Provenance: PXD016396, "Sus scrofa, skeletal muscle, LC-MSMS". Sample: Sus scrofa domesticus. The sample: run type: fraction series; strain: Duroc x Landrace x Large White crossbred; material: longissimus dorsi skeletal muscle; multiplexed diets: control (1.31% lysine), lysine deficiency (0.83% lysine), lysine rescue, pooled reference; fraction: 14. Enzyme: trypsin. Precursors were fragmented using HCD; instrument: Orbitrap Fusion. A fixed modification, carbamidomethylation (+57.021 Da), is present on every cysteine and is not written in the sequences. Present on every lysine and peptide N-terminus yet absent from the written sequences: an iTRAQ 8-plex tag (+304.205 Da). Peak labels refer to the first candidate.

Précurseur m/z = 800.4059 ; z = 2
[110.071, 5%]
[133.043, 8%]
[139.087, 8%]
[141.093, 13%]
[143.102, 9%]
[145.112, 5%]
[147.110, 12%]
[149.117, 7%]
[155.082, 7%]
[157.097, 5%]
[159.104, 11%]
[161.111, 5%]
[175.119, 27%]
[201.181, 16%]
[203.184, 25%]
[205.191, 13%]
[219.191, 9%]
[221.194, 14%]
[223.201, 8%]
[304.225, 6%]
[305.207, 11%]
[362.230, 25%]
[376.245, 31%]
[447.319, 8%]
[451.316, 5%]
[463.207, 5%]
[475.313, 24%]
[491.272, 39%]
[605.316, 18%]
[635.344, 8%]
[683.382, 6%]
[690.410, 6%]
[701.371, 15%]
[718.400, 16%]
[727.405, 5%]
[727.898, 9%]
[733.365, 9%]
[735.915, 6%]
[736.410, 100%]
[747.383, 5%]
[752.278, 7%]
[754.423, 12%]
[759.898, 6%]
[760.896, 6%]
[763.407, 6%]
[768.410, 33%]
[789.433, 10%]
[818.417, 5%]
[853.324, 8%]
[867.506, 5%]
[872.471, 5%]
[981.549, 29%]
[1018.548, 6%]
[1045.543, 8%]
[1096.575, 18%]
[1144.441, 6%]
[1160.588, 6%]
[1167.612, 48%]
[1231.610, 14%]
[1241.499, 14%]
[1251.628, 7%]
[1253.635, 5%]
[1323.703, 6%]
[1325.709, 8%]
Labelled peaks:
y1+: 175.119
b1+: 376.245
b2+: 491.272
b3+: 605.316
b4+: 718.400
b5+: 789.433
b7+: 1018.548
y7-CH4SO+: 818.417
y9-CH4SO+: 1045.543
b4-NH3+: 701.371
b6-H2O+: 872.471
parent-CH4SO++: 768.410
Peptide candidates:
1) ADNLATQM(ox)LM(ox)R: 99%
Chemical formula: C58[13C]7H114N19[15N]O22S2; Calculated mass: 1598.8063 Da; Matched intensity: 25%; Cleavages seen: 7 of 10; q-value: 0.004; Species: Sus scrofa; Residues the ladder does not order: T6-Q7, M8-M10